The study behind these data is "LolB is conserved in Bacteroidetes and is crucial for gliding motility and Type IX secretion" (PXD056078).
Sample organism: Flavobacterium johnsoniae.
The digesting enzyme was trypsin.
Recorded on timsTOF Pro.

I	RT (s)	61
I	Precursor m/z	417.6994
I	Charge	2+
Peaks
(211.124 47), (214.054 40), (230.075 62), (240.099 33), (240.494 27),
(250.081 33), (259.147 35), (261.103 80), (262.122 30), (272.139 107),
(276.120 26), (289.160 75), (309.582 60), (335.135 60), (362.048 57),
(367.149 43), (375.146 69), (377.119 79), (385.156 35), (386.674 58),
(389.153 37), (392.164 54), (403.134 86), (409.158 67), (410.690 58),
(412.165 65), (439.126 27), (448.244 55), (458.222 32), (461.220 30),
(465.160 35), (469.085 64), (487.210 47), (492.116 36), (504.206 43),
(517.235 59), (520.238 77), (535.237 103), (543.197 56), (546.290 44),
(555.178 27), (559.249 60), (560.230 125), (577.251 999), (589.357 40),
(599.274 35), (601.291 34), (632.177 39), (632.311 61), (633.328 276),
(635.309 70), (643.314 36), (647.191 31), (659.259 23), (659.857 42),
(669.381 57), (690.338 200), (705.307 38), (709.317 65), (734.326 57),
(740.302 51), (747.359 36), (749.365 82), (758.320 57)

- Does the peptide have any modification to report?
  Yes - carbamidomethylation on C4.

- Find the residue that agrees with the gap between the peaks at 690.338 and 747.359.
  It works out to 57.021, which fits glycine (G) (residue mass 57.021).

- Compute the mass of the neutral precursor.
  Using (m/z − 1.00728) × 2, the mass is 833.384 Da.

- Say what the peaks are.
  289.160: y2 +NR; 577.251: y4 +C(+57.02)Q; 690.338: y5 +I; 747.359: y6 +G; 272.139: y2-17; 560.230: y4-17

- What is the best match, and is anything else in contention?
  SGIC(+57.02)QNR
Confidence: very likely, 95%
Alternative assignments: none

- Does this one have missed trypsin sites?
  Missed cleavages: none.